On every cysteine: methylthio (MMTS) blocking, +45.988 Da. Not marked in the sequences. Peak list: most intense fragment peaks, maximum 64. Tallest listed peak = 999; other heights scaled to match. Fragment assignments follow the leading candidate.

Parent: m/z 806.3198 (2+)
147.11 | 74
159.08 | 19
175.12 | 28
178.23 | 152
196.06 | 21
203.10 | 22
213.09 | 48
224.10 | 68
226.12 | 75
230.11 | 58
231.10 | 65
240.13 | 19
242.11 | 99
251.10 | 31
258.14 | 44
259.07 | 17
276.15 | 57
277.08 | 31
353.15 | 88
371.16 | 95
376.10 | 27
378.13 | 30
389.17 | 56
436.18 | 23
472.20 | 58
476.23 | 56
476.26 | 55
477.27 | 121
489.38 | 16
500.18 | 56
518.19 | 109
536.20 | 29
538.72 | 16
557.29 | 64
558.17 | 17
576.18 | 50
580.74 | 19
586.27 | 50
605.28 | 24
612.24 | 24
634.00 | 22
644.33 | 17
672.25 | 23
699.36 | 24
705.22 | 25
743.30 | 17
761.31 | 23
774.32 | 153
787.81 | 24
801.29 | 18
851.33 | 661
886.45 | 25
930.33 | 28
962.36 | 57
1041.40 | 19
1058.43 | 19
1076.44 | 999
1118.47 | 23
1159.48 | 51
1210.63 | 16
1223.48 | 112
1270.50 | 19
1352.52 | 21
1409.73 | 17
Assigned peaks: y1 = 147.11 | y2 = 276.15 | y4 = 476.23 | y5 = 605.28 | y7 = 851.33 | y9 = 1076.44 | y9^2+ = 538.72 | y10 = 1223.48 | y10^2+ = 612.24 | y11 = 1352.52 | b2 = 159.08 | b4 = 389.17 | b5 = 536.20 | b7 = 761.31 | y2-H2O = 258.14 | y8-NH3 = 962.36 | y9-H2O = 1058.43 | y10-CH4SO = 1159.48 | b3-H2O = 242.11 | b4-H2O = 371.16 | b5-CH4SO = 472.20 | b5-H2O = 518.19 | b7-H2O = 743.30 | precursor-CH4SO^2+ = 774.32 | int. TT = 203.10 | int. TE-H2O = 213.09 | int. PQ = 226.12 | int. TE = 231.10 | int. EM[Oxidation]-H2O = 259.07 | int. EM[Oxidation] = 277.08 | int. PCE = 376.10 | int. TEM[Oxidation] = 378.13 | int. PCEAE = 576.18 | int. PQPCEA = 672.25 | int. PCEAEE = 705.22
Proposed sequence: GTTEM[Oxidation]PQPCEAEEK
Probability: 99%
Modifications: oxidation on M5; Elemental formula: C63H102N16O27S3; Precursor mass error: -0.7 ppm; Bond coverage: 9 of 13; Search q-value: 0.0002; Protein: Proliferation marker protein Ki-67 (Mki67, E9PVX6); Observed mass: 1610.625 Da

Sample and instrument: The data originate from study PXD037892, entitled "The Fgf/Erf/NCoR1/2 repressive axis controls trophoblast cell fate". The sample under study is from Mus musculus. Recorded for this sample: strain: TSGFP trophoblast stem cell line; material: trophoblast stem cells; genotype: Tbl1x-3xFlag overexpression; treatment: PD0325901; dose: 3 µM; extract: anti-FLAG co-immunoprecipitation of nuclear extract, on-bead digest; method: Orbitrap Fusion Lumos. Enzymatic digestion was performed using trypsin. Fragmentation | HCD.